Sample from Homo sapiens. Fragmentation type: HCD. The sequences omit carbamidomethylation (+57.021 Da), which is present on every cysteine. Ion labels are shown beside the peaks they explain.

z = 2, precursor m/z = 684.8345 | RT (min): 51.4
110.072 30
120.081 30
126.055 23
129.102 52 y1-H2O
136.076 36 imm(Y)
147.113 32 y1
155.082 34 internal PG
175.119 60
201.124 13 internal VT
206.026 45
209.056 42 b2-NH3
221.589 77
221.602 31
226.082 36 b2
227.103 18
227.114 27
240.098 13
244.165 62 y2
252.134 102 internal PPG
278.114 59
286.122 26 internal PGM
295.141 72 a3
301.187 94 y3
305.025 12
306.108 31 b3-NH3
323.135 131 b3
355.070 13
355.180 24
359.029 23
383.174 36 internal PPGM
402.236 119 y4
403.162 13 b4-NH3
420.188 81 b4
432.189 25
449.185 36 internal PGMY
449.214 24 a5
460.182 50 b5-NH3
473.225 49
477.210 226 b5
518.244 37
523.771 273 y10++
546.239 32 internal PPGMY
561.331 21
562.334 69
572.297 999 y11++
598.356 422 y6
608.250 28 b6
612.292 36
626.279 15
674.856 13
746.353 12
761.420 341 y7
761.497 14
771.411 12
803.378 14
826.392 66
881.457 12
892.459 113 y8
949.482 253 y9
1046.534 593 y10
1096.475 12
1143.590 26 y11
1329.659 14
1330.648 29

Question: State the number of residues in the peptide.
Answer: 13 residues long.

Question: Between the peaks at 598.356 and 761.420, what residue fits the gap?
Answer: For a gap of 163.064, the match is tyrosine (Y), with residue mass 163.063.

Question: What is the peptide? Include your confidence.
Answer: [-17.0265]-QNPPGMYPVTGPK (confident, 99%)

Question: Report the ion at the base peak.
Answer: The signal at m/z 572.297 is annotated y11++: the last 11 residues (PPGMYPVTGPK), charge 2+.

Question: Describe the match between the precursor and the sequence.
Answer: The calculated m/z equals 684.8345; accordingly, the error equals +0.1 ppm.